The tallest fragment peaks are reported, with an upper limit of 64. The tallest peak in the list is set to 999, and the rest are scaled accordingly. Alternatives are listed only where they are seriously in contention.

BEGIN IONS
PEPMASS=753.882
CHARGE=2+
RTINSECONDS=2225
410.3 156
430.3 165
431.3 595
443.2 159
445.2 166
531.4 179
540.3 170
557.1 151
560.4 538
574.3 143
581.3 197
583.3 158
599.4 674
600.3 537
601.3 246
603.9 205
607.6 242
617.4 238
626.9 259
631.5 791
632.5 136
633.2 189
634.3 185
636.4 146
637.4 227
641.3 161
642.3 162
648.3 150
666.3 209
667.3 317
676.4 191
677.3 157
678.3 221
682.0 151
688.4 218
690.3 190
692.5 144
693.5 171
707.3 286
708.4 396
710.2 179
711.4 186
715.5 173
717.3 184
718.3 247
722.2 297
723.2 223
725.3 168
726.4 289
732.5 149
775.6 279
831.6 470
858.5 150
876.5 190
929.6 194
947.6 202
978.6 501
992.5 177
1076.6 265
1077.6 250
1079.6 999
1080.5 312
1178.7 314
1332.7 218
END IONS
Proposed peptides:
1. GSALVTM(ox)VTAEGAQR	99%
Modified residues: oxidation on M7 | Molecular formula: C61H107N19O23S | Monoisotopic mass: 1505.7508 Da | Intensity explained: 42% | Cleavages seen: 10 of 14 | Neutral mass: 1505.749 Da | Order taken from the database: G1-S2, A3-L4, G12-Q14
Marked peaks: 1079.6 -> y10 | 631.5 -> y6 | 431.3 -> y4 | 560.4 -> y5 | 978.6 -> y9 | 831.6 -> y8 | 1178.7 -> y11 | 1080.5 -> y10 M+1 | 775.6 -> b8 | 1076.6 -> b11 | 1332.7 -> b14 | 947.6 -> b10 | 929.6 -> b10-H2O | 676.4 -> b7 | 876.5 -> b9 | 540.3 -> y10 2+ | 410.3 -> b5-H2O | 682.0 -> y13 2+ | 858.5 -> b9-H2O | 732.5 -> y7 | 632.5 -> y6 M+1

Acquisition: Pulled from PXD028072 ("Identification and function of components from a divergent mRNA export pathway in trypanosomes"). Origin (species): Trypanosoma cruzi Dm28c. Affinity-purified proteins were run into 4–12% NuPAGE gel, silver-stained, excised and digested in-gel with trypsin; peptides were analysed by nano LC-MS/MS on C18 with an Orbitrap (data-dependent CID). The sample: strain: Dm28c; genotype: wild type. Digestion was done with trypsin. Instrument: LTQ Orbitrap XL ETD. Low-resolution MS/MS; allow 0.5 m/z on fragment masses.